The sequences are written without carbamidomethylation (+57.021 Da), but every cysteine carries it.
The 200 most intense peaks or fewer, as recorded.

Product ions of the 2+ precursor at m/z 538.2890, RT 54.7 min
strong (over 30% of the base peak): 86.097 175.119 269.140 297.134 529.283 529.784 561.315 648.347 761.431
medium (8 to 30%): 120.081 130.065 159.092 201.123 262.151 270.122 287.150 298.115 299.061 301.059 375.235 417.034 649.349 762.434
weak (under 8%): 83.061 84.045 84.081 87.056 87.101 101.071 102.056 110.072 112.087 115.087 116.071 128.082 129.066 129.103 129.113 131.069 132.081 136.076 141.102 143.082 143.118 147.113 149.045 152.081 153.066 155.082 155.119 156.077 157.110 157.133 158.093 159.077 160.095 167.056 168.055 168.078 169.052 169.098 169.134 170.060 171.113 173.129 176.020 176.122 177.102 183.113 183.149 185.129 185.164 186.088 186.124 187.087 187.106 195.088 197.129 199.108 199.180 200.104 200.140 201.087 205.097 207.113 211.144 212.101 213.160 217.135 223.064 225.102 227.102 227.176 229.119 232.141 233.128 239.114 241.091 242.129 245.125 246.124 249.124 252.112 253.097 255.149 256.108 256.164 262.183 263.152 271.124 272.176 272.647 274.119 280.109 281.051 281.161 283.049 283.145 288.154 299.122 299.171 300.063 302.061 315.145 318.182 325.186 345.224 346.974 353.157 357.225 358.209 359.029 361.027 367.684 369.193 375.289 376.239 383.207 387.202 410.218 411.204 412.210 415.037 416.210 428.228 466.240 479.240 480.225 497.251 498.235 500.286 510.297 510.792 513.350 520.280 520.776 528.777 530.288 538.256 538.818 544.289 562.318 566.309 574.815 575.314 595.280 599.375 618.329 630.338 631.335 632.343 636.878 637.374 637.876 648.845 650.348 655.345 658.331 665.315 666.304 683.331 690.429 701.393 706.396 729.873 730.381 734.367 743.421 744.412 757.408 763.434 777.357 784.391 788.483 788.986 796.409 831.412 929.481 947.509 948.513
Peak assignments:
86.097,imm(L/I)
648.347,y5+
761.431,y6+
529.283,parent-H2O++
529.784,parent-H2O++ iso1
561.315,y4+
297.134,b2-H2O+
175.119,y1+
375.235,y3+
287.150,a2+
649.349,y5+ iso1
762.434,y6+ iso1
262.151,y2+
159.092,imm(W)
298.115,b2-NH3+
201.123,internal-LS
101.071,a1+
173.129,internal-LS-CO
245.125,y2-NH3+
562.318,y4+ iso1
274.119,internal-SW
315.145,b2+
84.045,imm(Q-NH3)
410.218,b3-H2O+
411.204,b3-NH3+
947.509,y7+
369.193,internal-WLS-H2O
158.093,y1-NH3+
87.101,imm(L/I) iso1
358.209,y3-NH3+
743.421,y6-H2O+
387.202,internal-WLS
630.338,y5-H2O+
246.124,internal-SW-CO
376.239,y3+ iso1
428.228,b3+
498.235,b4-NH3+
530.288,parent-H2O++ iso2
112.087,imm(R-NH3)
183.113,internal-LS-H2O
288.154,a2+ iso1
948.513,y7+ iso1
281.161,y4++
272.647,y4-NH3++
683.331,b5-H2O+
176.122,y1+ iso1
650.348,y5+ iso2
263.152,y2+ iso1
497.251,b4-H2O+
763.434,y6+ iso2
357.225,y3-H2O+
160.095,imm(W) iso1
544.289,y4-NH3+
256.108,internal-SW-H2O
412.210,b3-NH3+ iso1
129.113,imm(R)
500.286,internal-LSWI
157.110,y1-H2O+
796.409,b6-H2O+
Top candidate: QWLSWISR
Assignment confidence: 0.99
Not ruled out: none in contention
Chemical formula: C51H74N14O12
Monoisotopic mass: 1074.5611 Da
Precursor mass error: +2.2 ppm
Backbone bonds with an ion: 7 of 7
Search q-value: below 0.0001
Source protein: NAD dependent epimerase/dehydratase family (FRAAL5153, Q0RFF2)
Organism: Frankia alni
Precursor neutral mass: 1074.563 Da
Residues whose order the peaks leave open: none

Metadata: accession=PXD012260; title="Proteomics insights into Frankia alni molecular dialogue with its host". Species: Frankia alni ACN14a. Proteomic profiling of the nitrogen-fixing actinobacterium Frankia alni ACN14a to define proteins involved in its molecular dialogue with its actinorhizal plant host. Experimental condition: strain: ACN14a. Cleavage enzyme: trypsin. Mass spectrometer used: Q Exactive.